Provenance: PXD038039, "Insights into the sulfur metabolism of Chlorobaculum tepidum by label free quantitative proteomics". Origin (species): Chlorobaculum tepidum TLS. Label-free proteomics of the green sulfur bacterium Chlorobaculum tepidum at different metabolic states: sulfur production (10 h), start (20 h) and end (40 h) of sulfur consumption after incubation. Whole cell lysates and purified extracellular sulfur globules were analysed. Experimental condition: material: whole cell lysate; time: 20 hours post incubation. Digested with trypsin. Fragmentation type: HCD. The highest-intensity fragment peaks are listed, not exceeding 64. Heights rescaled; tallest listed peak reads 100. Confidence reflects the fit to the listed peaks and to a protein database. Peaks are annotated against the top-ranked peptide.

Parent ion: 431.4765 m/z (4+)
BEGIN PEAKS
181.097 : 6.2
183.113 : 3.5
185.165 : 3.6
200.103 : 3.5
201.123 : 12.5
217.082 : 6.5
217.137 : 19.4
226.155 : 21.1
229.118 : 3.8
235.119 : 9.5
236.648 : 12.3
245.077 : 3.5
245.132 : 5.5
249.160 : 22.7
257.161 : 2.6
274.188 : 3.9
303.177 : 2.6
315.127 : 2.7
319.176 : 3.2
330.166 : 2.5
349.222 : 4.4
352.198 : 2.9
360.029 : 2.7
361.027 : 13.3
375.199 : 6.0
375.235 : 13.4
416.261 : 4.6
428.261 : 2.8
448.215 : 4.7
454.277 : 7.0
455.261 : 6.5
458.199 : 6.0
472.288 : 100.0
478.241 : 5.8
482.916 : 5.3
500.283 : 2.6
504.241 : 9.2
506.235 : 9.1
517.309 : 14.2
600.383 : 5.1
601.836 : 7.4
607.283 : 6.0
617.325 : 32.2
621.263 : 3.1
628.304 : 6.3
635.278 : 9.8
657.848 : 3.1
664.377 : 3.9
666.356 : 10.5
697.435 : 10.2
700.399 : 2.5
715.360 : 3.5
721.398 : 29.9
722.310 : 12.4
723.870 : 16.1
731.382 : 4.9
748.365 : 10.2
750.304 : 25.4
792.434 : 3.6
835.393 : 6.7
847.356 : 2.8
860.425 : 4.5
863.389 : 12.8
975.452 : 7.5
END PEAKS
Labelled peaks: y2 (274.188), y3 (375.235), y4 (472.288), y4^2 (236.648), y5 (600.383), y6 (697.435), y6^2 (349.222), y10^2 (601.836), y11^2 (666.356), y12^2 (723.870), y12^3 (482.916), y2-NH3 (257.161), y4-H2O (454.277), y4-NH3 (455.261), y11-NH3^2 (657.848), y12-NH3^2 (715.360), a2 (249.160), int(DEGR) (458.199), int(EGRY) (506.235)
Ranked matches:
1) YLDEGRYEPKPTVR	very high
PTMs: none | Formula: C77H119N21O24 | Precursor error: +1.9 ppm | Matched intensity: 41% | Cleavages seen: 8 of 13 | Precursor neutral mass: 1721.877 Da | Order not shown by the fragments: Y1-L2, G5-E8, V13-R14